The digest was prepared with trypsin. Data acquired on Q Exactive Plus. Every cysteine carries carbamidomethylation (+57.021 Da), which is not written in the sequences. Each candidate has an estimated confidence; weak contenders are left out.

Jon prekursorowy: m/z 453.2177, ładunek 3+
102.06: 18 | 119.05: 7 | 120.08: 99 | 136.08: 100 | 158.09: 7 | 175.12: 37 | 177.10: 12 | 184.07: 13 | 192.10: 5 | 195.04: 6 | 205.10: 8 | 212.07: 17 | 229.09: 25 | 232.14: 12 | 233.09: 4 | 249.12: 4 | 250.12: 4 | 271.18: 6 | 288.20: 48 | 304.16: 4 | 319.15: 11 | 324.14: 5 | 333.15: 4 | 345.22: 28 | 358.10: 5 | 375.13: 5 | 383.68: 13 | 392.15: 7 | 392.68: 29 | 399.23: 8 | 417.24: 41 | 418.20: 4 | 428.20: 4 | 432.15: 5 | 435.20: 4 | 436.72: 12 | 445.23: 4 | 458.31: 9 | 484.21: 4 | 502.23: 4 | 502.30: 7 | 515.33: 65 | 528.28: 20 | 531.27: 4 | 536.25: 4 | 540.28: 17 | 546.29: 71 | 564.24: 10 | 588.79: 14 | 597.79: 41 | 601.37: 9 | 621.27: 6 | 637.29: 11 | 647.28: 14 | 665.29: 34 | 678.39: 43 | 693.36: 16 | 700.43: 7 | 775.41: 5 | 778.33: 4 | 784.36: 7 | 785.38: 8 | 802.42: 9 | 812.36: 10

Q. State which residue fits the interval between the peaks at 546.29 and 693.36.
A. Observed 147.07, residue mass 147.07, matched to phenylalanine (F).

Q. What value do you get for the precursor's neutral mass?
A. 1356.631 Da, i.e. (m/z − 1.00728) × 3.

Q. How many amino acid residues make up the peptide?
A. The peptide has 10 residues.

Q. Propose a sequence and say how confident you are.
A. YDRETFEELR
Posterior probability: 99%

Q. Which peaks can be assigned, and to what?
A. 175.12 [y1+ +R]; 288.20 [y2+ +L]; 417.24 [y3+ +E]; 546.29 [y4+ +E]; 693.36 [y5+ +F]; 540.28 [y8++ +RET]; 597.79 [y9++ +D]; 435.20 [b3+ +YDR]; 564.24 [b4+ +E]; 665.29 [b5+ +T]; 333.15 [b5++]; 812.36 [b6+ +F]; 158.09 [y1-NH3+]; 271.18 [y2-NH3+]; 399.23 [y3-H2O+]; 528.28 [y4-H2O+]; 531.27 [y8-H2O++]; 588.79 [y9-H2O++]; 647.28 [b5-H2O+]; 324.14 [b5-H2O++]; 536.25 [a4+]; 637.29 [a5+]; 784.36 [a6+]; 249.12 [TF internal]; 502.23 [DRET internal]; 102.06 [imm(E)]; 120.08 [imm(F)]; 136.08 [imm(Y)]